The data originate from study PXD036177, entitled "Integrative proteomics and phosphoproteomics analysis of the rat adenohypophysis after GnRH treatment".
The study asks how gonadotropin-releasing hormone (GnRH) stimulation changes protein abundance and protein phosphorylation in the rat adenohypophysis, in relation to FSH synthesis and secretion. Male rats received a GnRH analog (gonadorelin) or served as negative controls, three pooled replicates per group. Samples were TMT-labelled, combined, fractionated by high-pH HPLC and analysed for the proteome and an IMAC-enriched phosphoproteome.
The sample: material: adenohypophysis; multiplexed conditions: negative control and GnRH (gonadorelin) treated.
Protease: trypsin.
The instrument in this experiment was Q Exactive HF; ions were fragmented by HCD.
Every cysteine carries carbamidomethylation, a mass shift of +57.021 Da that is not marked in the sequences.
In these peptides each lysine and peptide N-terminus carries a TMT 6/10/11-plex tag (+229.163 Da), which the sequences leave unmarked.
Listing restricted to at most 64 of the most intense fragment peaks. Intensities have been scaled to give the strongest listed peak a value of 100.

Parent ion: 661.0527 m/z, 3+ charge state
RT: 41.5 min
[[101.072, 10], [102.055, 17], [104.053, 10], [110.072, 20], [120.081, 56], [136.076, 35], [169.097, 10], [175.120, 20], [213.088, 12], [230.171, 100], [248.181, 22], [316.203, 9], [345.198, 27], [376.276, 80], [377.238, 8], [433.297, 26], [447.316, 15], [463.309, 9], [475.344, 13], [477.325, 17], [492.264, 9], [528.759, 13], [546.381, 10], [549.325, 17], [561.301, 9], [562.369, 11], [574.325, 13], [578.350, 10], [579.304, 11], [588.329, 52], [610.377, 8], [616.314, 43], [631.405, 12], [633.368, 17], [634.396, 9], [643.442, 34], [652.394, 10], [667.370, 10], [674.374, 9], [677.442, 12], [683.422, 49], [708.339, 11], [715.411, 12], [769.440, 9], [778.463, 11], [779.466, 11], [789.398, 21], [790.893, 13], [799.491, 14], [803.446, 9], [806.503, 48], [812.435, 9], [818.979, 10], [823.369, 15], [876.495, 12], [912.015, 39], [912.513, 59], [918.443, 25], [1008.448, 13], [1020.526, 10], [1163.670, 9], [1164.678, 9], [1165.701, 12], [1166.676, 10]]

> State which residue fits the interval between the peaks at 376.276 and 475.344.
With a residue mass of 99.068, valine (V) matches the gap of 99.068.

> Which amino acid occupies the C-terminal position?
Lysine (K).

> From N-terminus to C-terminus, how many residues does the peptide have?
The peptide is 12 residues long.

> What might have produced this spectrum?
DVGDAMKPFSVK (secure, 99%)

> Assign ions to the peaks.
ion	m/z
immonium M	104.05
immonium F	120.08
tag ion	230.17
b(1)+	345.20
y(1)+	376.28
y(2)+	475.34
b(7)++	588.33
b(4)+	616.31
y(8)++	683.42
y(10)++	769.44
b(11)++	803.45
y(5)+	806.50
y(11)++	818.98

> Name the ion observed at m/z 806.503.
It is y(5)+ at m/z 806.503: the last 5 residues (PFSVK), charge 1+.

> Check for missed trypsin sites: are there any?
Missed cleavages: none.

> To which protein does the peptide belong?
Cysteine--tRNA ligase, cytoplasmic (Cars1, A6HYC6), residues 211 to 222; it is shared, with other genes numbering 2.